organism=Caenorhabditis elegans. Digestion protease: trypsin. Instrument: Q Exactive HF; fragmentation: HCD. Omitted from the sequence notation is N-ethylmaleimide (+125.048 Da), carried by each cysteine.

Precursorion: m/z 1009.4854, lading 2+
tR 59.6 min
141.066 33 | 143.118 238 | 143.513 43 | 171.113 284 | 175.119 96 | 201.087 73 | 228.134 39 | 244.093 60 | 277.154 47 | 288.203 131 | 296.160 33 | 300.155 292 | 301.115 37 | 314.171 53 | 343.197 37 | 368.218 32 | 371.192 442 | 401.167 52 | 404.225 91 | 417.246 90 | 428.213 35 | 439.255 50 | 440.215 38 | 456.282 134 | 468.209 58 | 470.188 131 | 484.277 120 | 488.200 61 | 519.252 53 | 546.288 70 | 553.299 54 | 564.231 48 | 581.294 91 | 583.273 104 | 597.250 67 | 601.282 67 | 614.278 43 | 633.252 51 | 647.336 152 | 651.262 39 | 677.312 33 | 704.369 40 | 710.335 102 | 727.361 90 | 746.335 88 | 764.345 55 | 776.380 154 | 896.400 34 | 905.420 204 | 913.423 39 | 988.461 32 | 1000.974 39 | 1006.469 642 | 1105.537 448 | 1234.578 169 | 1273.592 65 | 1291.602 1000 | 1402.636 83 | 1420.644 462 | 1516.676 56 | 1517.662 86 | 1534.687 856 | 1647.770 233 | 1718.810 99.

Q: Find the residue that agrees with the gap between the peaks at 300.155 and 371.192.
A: A difference of 71.037 is observed; it matches alanine (A), residue mass 71.037.

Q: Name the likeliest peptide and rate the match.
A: GIEALNEGEVTEETEEIR
Chance of being right: 99%

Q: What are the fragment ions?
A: 143.118 [a2], 171.113 [b2], 175.119 [y1], 201.087 [internal-EA], 228.134 [internal-LN], 244.093 [internal-NE], 288.203 [y2], 296.160 [internal-IEA-H2O], 300.155 [b3], 301.115 [internal-NEG], 314.171 [internal-IEA], 343.197 [a4], 371.192 [b4], 417.246 [y3], 428.213 [internal-EALN], 456.282 [a5], 484.277 [b5], 546.288 [y4], 581.294 [b6-NH3], 647.336 [y5], 710.335 [b7-NH3], 727.361 [b7], 776.380 [y6], 896.400 [b9-NH3], 905.420 [y7], 913.423 [b9], 988.461 [y8-H2O], 1000.974 [parent-NH3++], 1006.469 [y8], 1105.537 [y9], 1234.578 [y10], 1273.592 [y11-H2O], 1291.602 [y11], 1402.636 [y12-H2O], 1420.644 [y12], 1516.676 [y13-H2O], 1517.662 [y13-NH3], 1534.687 [y13], 1647.770 [y14], 1718.810 [y15]

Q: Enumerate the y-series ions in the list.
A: y1, y2, y3, y4, y5, y6, y7, y8, y9, y10, y11, y12, y13, y14 and y15.

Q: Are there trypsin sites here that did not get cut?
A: It has none.

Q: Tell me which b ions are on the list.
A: b2, b3, b4, b5, b7 and b9.

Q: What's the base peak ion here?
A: The peak at m/z 1291.602 belongs to y11, i.e. the last 11 residues (GEVTEETEEIR), charge 1+.